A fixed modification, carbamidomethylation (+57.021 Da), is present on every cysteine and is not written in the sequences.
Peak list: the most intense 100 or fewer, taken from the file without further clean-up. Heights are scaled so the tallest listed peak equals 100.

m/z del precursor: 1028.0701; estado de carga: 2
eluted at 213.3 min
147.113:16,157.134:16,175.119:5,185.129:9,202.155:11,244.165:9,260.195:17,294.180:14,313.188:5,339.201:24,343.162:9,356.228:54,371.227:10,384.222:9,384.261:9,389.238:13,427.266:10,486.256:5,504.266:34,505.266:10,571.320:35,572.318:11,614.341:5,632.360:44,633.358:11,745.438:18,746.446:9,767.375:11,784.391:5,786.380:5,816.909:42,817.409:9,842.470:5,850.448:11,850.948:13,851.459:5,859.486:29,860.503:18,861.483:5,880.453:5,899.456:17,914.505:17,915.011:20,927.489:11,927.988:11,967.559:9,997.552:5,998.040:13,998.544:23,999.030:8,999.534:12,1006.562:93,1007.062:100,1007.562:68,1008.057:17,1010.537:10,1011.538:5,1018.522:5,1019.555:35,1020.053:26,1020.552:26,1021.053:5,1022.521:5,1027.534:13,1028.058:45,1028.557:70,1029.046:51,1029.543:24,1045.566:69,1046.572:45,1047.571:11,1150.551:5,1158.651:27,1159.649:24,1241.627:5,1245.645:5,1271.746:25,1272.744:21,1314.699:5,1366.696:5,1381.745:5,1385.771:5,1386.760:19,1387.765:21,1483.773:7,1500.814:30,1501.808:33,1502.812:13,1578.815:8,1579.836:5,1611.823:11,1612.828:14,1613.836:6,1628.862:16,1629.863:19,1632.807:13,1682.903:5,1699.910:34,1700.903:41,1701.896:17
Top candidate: (carb)-ALKAQNDLIWNIKDELK
Confidence: very high
Molecular formula: C92H151N25O28 | Calculated mass: 2054.1160 Da | Precursor error: +4.7 ppm | Backbone bonds with an ion: 15 of 16 | Organism: Homo sapiens | Observed mass: 2054.126 Da
Peak assignments: 147.113 = y1, 260.195 = y2, 339.201 = b3-NH3, 343.162 = int. NDL, 356.228 = b3, 371.227 = y3-H2O, 389.238 = y3, 427.266 = b4, 486.256 = y4-H2O, 504.266 = y4, 505.266 = y4 isotope, 571.320 = y9-NH3++, 632.360 = y5, 633.358 = y5 isotope, 745.438 = y6, 746.446 = y6 isotope, 767.375 = b7-NH3, 784.391 = b7, 842.470 = y7-NH3, 850.448 = y14++, 850.948 = y14++ isotope, 859.486 = y7, 880.453 = b8-NH3, 914.505 = y15++, 915.011 = y15++ isotope, 1019.555 = p-NH3++, 1020.053 = p-NH3++ isotope, 1020.552 = p-NH3++ 2nd isotope, 1021.053 = p-NH3++ 3rd isotope, 1028.058 = p++, 1028.557 = p++ isotope, 1045.566 = y8, 1046.572 = y8 isotope, 1047.571 = y8 2nd isotope, 1158.651 = y9, 1159.649 = y9 isotope, 1271.746 = y10, 1272.744 = y10 isotope, 1386.760 = y11, 1387.765 = y11 isotope, 1483.773 = y12-NH3, 1500.814 = y12, 1501.808 = y12 isotope, 1502.812 = y12 2nd isotope, 1611.823 = y13-NH3, 1612.828 = y13-NH3 isotope, 1613.836 = y13-NH3 2nd isotope, 1628.862 = y13, 1629.863 = y13 isotope, 1699.910 = y14, 1700.903 = y14 isotope, 1701.896 = y14 2nd isotope

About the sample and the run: Sample organism: Homo sapiens. The sample: strain: LoVo. Protease used: trypsin. Acquired with HCD fragmentation.